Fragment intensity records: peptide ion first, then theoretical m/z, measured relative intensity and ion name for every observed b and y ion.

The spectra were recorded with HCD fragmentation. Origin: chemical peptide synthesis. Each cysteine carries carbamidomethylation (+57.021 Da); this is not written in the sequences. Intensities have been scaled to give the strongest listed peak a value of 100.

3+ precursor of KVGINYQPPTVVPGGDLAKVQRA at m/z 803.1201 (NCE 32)
228.171 / 1% <b2>
246.156 / 1% <y2>
285.192 / 1% <b3>
374.215 / 2% <y3>
398.276 / 3% <b4>
402.224 / 3% <b7 2+>
450.751 / 5% <b8 2+>
473.283 / 7% <y4>
479.277 / 2% <y9 2+>
499.277 / 2% <b9 2+>
507.788 / 5% <y10 2+>
512.319 / 2% <b5>
549.801 / 5% <b10 2+>
556.315 / 78% <y11 2+>
599.335 / 4% <b11 2+>
601.378 / 7% <y5>
605.849 / 8% <y12 2+>
672.415 / 8% <y6>
675.382 / 4% <b6>
754.417 / 2% <b15 2+>
785.499 / 12% <y7>
802.960 / 30% <y16 2+>
803.441 / 65% <b7>
900.494 / 4% <b8>
957.548 / 3% <y9>
1014.569 / 10% <y10>
1081.602 / 3% <b21 2+>
1098.594 / 8% <b10>
1111.622 / 100% <y11>
1197.663 / 15% <b11>
1210.690 / 6% <y12>
1296.731 / 13% <b12>
1507.859 / 1% <y15>
1604.912 / 1% <y16>

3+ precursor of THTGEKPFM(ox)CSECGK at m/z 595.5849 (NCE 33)
147.113 / 6% <y1>
204.134 / 11% <y2>
239.114 / 100% <b2>
340.162 / 12% <b3>
364.165 / 16% <y3>
376.190 / 2% <b7 2+>
397.183 / 1% <b4>
444.156 / 1% <y7 2+>
449.725 / 1% <b8 2+>
493.208 / 4% <y4>
526.226 / 4% <b5>
566.217 / 12% <y9 2+>
580.240 / 8% <y5>
630.265 / 11% <y10 2+>
646.774 / 2% <b11 2+>
654.321 / 3% <b6>
694.786 / 2% <y11 2+>
711.295 / 2% <b12 2+>
723.297 / 19% <y12 2+>
740.270 / 14% <y6>
773.820 / 53% <y13 2+>
819.821 / 1% <b14 2+>
842.350 / 1% <y14 2+>
887.306 / 7% <y7>
898.442 / 1% <b8>
1034.374 / 4% <y8>
1131.427 / 26% <y9>
1259.522 / 1% <y10>

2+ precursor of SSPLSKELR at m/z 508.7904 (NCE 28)
175.071 / 5% <b2>
175.119 / 1% <y1>
272.124 / 1% <b3>
288.203 / 7% <y2>
316.690 / 1% <y5 2+>
385.208 / 1% <b4>
417.246 / 2% <y3>
421.758 / 100% <y7 2+>
465.274 / 7% <y8 2+>
472.240 / 1% <b5>
545.341 / 3% <y4>
600.335 / 1% <b6>
632.373 / 15% <y5>
729.378 / 2% <b7>
745.457 / 6% <y6>
842.509 / 13% <y7>

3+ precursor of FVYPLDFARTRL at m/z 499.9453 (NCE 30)
132.102 / 2% <y1>
247.144 / 13% <b2>
288.203 / 1% <y2>
382.232 / 13% <y6 2+>
410.207 / 1% <b3>
439.746 / 3% <y7 2+>
496.288 / 5% <y8 2+>
544.814 / 60% <y9 2+>
605.816 / 1% <b10 2+>
626.346 / 100% <y10 2+>
675.880 / 13% <y11 2+>
763.457 / 1% <y6>

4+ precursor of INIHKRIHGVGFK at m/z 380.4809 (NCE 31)
147.113 / 50% <y1>
228.134 / 13% <b2>
294.181 / 11% <y2>
322.679 / 3% <y6 2+>
338.210 / 2% <b8 3+>
341.218 / 2% <b3>
347.882 / 2% <y9 3+>
351.203 / 22% <y3>
393.568 / 60% <y10 3+>
431.263 / 25% <y11 3+>
457.272 / 10% <y8 2+>
458.270 / 10% <b12 3+>
469.277 / 75% <y12 3+>
506.812 / 3% <b8 2+>
507.293 / 18% <y5>
521.319 / 47% <y9 2+>
589.849 / 100% <y10 2+>
644.352 / 5% <y6>
646.391 / 6% <y11 2+>
757.436 / 4% <y7>
1041.632 / 2% <y9>

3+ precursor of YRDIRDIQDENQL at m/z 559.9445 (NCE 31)
132.102 / 26% <y1>
260.160 / 3% <y2>
320.172 / 2% <b2>
352.696 / 3% <b5 2+>
374.203 / 1% <y3>
410.209 / 18% <b6 2+>
435.199 / 17% <b3>
466.751 / 20% <b7 2+>
530.780 / 57% <b8 2+>
588.294 / 100% <b9 2+>
652.815 / 74% <b10 2+>
709.837 / 91% <b11 2+>
773.866 / 51% <b12 2+>
819.411 / 2% <b6>

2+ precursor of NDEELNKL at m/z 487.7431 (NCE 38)
132.102 / 27% <y1>
230.077 / 89% <b2>
260.197 / 100% <y2>
359.120 / 33% <b3>
374.240 / 76% <y3>
487.324 / 36% <y4>
488.162 / 11% <b4>
601.246 / 2% <b5>
616.366 / 25% <y5>
745.409 / 9% <y6>
860.436 / 6% <y7>

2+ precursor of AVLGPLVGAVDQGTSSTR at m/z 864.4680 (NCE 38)
171.113 / 23% <b2>
175.119 / 14% <y1>
276.167 / 4% <y2>
284.197 / 4% <b3>
341.218 / 5% <b4>
363.199 / 4% <y3>
438.271 / 11% <b5>
450.231 / 6% <y4>
551.278 / 2% <y5>
551.355 / 5% <b6>
608.300 / 13% <y6>
650.424 / 1% <b7>
694.362 / 1% <y14 2+>
736.358 / 71% <y7>
851.385 / 22% <y8>
950.454 / 16% <y9>
1021.491 / 14% <y10>
1078.512 / 100% <y11>
1177.581 / 32% <y12>
1290.665 / 6% <y13>
1387.718 / 11% <y14>
1444.739 / 10% <y15>
1557.823 / 2% <y16>